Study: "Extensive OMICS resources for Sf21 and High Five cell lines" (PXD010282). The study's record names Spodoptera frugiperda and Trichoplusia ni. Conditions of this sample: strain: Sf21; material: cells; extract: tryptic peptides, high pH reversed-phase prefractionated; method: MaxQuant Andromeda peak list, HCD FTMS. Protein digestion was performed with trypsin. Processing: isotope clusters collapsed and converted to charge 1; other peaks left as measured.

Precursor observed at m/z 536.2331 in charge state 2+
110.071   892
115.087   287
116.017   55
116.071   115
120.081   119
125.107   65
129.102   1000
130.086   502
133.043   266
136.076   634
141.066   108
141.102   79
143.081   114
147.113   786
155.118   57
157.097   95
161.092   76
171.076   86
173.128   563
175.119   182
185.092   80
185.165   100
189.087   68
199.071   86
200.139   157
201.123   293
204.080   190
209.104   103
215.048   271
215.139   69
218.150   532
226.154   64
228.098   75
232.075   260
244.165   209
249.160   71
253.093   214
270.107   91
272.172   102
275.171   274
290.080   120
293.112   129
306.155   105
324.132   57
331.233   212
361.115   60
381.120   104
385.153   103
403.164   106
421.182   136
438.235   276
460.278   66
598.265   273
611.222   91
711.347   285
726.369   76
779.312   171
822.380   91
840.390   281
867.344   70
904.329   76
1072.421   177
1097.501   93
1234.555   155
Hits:
1. AC(+57.02)ELC(+57.02)YGAK (99%)
Elemental formula: C44H70N12O15S2
Monoisotopic mass: 1070.4525 Da
Bonds covered: 7 of 8
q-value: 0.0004
Measured neutral mass: 1070.452 Da
Assigned peaks:
- y1-H2O, 129.10
- y1-NH3, 130.09
- immonium C(cam), 133.04
- immonium Y, 136.08
- y1, 147.11
- y2-H2O, 200.14
- y2-NH3, 201.12
- a2, 204.08
- y2, 218.15
- b2, 232.08
- y3, 275.17
- b3, 361.12
- internal-C(+57.02)YG, 381.12
- internal-C(+57.02)EL-H2O, 385.15
- internal-C(+57.02)EL, 403.16
- y4, 438.24
- y5, 598.27
- y6, 711.35
- y7-H2O, 822.38
- y7, 840.39